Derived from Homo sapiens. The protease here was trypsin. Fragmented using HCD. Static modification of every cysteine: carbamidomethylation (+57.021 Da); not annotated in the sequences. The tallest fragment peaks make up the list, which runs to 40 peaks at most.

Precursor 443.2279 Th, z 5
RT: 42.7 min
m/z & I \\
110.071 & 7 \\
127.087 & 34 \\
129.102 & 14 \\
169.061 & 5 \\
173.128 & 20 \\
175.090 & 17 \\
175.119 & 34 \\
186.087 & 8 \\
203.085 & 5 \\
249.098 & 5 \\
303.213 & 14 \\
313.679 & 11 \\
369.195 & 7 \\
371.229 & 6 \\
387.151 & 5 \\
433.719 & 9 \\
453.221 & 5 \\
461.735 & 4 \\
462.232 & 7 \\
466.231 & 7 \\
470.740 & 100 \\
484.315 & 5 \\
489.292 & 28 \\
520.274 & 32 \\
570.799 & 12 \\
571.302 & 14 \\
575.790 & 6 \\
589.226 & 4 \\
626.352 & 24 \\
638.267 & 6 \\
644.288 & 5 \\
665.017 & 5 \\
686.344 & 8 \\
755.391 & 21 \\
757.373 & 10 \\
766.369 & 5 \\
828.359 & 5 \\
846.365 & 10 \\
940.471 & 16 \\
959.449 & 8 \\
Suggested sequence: AMDDGVKELLTVGQEHWKR [0.99]
Mods: none; Formula: C96H154N28O30S; Calculated mass: 2211.1106 Da; Error: -3.4 ppm; Share of listed intensity explained: 75%; Bonds covered: 12 of 18; Protein match: Sorting nexin-9 (SNX9, Q9Y5X1); Position in protein: 408-426; Taxon: Homo sapiens; Neutral mass: 2211.103 Da; Residues whose order the peaks leave open: A1-M2, D3-V6, K7-E8, G13-Q14
Peaks accounted for: 175.119 [y1], 303.213 [y2], 489.292 [y3], 626.352 [y4], 313.679 [y4++], 755.391 [y5], 940.471 [y7], 470.740 [y7++], 520.274 [y8++], 570.799 [y9++], 203.085 [b2], 589.226 [b6], 846.365 [b8], 959.449 [b9], 369.195 [y5-H2O++], 433.719 [y6-NH3++], 461.735 [y7-H2O++], 462.232 [y7-NH3++], 828.359 [b8-H2O], 175.090 [a2], 186.087 [int GQ], 371.229 [int KEL], 387.151 [int DDGV], 484.315 [int KELL], 110.071 [imm(H)], 571.302 [y9++ isotope]